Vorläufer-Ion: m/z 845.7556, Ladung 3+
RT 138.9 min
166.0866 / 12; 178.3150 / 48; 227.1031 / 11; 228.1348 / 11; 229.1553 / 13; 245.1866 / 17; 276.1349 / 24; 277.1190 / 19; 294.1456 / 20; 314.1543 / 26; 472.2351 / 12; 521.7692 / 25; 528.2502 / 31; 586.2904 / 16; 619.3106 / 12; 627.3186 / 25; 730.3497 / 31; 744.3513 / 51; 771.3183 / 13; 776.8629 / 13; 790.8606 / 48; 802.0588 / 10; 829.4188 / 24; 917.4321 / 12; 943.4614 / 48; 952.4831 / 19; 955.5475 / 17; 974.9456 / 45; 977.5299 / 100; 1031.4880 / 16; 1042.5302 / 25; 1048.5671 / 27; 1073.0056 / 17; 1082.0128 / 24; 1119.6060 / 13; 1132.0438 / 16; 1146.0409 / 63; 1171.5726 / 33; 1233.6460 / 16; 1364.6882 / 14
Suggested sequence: unknown
Precursor neutral mass: 2534.245 Da

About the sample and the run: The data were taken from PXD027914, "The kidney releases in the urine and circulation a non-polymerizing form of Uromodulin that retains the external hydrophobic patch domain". The sample is from Homo sapiens. Recorded for this sample: method: Orbitrap Fusion Lumos, chymotrypsin digest, EThcD. enzyme=chymotrypsin. The experiment used HCD for fragmentation.